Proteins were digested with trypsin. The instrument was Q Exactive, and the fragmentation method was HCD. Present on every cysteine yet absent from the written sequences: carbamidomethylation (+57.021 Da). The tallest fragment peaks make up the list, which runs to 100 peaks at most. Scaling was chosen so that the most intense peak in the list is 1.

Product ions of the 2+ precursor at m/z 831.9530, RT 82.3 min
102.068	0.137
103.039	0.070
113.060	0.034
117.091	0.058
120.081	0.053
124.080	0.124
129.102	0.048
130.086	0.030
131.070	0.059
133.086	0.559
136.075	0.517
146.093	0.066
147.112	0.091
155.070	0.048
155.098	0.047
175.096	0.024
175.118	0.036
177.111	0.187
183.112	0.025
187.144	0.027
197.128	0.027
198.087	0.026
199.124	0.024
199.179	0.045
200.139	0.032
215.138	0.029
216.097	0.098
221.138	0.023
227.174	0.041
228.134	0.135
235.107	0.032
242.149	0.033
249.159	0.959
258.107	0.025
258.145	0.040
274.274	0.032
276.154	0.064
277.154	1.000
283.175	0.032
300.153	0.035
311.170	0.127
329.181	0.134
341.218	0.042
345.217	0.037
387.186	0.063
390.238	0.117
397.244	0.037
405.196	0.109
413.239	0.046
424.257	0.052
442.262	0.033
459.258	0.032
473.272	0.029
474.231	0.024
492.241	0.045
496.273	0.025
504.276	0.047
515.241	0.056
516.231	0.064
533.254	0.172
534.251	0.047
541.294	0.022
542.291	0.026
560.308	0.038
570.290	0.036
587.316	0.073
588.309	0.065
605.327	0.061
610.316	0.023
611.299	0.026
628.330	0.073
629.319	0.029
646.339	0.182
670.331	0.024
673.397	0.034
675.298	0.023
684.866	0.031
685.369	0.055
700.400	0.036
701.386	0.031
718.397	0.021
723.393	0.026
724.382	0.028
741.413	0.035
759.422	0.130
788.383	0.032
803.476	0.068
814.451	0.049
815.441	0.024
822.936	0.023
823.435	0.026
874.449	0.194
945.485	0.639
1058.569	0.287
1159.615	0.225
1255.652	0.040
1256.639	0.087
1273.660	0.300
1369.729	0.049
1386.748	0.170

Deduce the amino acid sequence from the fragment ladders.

The precursor m/z of 831.9530 at charge 2+ translates to a neutral mass of 1661.891 Da.

The y ladder begins at 19.018 (water plus a proton) and is read from the C-terminus:
y1 147.112: +128.094 = K
y2 276.154: +129.042 = E
y3 405.196: +129.042 = E
y4 533.254: +128.058 = Q
y5 646.339: +113.085 = L/I
y6 759.422: +113.083 = L/I
y7 874.449: +115.027 = D
y8 945.485: +71.036 = A
y9 1058.569: +113.084 = L/I
y10 1159.615: +101.046 = T
y11 1273.660: +114.045 = N
y12 1386.748: +113.088 = L/I
End of the y ladder to MH+: 276.15 = a mass that would fit L/I + Y

In the b series, reading runs from the N-terminus and begins at a proton (1.007):
b2 277.154: +276.147 = a mass that would fit L/I + Y
b3 390.238: +113.084 = L/I
b4 504.276: +114.038 = N
b5 605.327: +101.051 = T

So far the sequence reads <276.147>LNTLADLLQEEK, with masses in place of the unread parts. L is written for L/I.

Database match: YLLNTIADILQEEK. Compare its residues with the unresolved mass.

- YL: calculated 276.147, observed 276.147
Calculated mass 1661.888 Da; observed 1661.891 Da.

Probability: 0.99
Fragment ions: 129.102 y1-H2O, 130.086 y1-NH3, 136.075 imm Y, 147.112 y1, 187.144 int TI-CO, 197.128 int TI-H2O, 198.087 int NT-H2O, 199.179 int LL-CO, 200.139 int LN-CO, 215.138 int TI, 216.097 int NT, 227.174 int LL, 228.134 int LN, 242.149 int LQ, 249.159 a2, 258.107 int QE, 258.145 y2-H2O, 276.154 y2, 277.154 b2, 300.153 int IAD, 311.170 int LNT-H2O, 329.181 int LNT, 341.218 int LLN, 387.186 y3-H2O, 390.238 b3, 405.196 y3, 413.239 int IADI, 442.262 int LLNT, 504.276 b4, 515.241 y4-H2O, 516.231 y4-NH3, 533.254 y4, 587.316 b5-H2O, 605.327 b5, 628.330 y5-H2O, 646.339 y5, 684.866 y12-H2O++, 700.400 b6-H2O, 701.386 b6-NH3, 741.413 y6-H2O, 759.422 y6, 822.936 prec-H2O++, 823.435 prec-NH3++, 874.449 y7, 945.485 y8, 1058.569 y9, 1159.615 y10, 1255.652 y11-H2O, 1256.639 y11-NH3, 1273.660 y11, 1369.729 b12-H2O, 1386.748 y12